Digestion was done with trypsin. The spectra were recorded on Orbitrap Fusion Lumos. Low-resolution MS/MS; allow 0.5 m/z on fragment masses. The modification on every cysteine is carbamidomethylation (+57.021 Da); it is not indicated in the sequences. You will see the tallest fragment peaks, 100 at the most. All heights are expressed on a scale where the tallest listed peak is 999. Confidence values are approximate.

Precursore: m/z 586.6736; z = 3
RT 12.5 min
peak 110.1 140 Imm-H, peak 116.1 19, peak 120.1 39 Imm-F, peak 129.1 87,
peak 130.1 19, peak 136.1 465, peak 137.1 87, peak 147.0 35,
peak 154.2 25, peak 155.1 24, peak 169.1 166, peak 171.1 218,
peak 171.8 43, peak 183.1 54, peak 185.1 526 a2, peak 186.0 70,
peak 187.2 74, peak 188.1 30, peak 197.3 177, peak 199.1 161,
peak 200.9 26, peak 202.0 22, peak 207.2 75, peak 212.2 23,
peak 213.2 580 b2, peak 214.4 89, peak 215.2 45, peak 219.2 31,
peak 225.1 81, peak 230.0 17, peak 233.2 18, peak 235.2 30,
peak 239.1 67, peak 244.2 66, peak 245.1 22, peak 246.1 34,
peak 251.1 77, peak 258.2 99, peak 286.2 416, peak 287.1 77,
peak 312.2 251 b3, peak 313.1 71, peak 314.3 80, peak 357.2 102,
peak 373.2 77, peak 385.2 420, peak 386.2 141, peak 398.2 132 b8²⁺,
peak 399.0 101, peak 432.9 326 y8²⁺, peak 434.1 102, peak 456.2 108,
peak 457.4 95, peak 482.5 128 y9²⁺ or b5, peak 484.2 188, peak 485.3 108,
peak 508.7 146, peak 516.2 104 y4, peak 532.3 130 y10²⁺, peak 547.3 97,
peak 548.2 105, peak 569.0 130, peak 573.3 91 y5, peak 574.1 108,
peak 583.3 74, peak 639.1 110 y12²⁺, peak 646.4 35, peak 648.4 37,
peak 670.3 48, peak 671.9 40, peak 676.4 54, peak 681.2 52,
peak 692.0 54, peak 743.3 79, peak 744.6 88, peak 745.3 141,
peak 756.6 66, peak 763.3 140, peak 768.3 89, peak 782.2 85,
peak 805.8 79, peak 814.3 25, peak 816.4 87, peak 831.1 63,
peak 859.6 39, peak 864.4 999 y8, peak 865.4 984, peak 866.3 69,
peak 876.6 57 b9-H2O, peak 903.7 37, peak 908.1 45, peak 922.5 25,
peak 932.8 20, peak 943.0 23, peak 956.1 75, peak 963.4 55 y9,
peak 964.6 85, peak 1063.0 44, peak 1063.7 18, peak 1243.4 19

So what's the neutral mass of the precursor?
Evaluating 3 × (m/z − 1.00728) gives 1756.999 Da.

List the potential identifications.
VLVVADVVVPGHGPPFR
Probability correct: 0.95
Could also be: nothing close

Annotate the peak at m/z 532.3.
For m/z 532.3, the assignment is y10²⁺: the last 10 residues (VVPGHGPPFR), charge 2+.

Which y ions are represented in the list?
y4, y5, y8, y9, y10 and y12.

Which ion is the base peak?
The peak at m/z 864.4 is y8: the last 8 residues (PGHGPPFR), charge 1+.

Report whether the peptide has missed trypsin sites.
Missed cleavages: none.